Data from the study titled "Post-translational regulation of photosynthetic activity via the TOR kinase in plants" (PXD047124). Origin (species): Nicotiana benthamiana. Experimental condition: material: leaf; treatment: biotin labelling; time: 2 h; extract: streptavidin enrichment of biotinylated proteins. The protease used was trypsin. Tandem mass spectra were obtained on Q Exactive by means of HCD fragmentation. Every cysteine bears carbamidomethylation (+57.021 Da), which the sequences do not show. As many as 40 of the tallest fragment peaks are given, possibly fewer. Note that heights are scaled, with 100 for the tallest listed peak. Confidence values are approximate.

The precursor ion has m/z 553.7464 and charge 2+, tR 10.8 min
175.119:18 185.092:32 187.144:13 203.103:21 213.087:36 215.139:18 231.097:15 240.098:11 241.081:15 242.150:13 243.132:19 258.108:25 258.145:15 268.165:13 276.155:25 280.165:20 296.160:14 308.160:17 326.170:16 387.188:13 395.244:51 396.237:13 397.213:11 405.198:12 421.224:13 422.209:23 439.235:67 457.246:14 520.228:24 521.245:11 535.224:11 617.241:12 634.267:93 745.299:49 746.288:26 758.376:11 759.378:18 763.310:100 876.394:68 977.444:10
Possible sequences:
  ETLENDEEK	0.99
PTMs: none | Formula: C44H71N11O22 | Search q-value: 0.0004 | Neutral mass: 1105.478 Da | Order not fixed by the main ion series: E8-K9
Matched peaks:
276.155 y2
405.198 y3
520.228 y4
634.267 y5
763.310 y6
876.394 y7
977.444 y8
231.097 b2
258.145 y2-H2O
387.188 y3-H2O
617.241 y5-NH3
745.299 y6-H2O
746.288 y6-NH3
213.087 b2-H2O
326.170 b3-H2O
203.103 a2
187.144 internal-TL-CO
215.139 internal-TL
243.132 internal-LE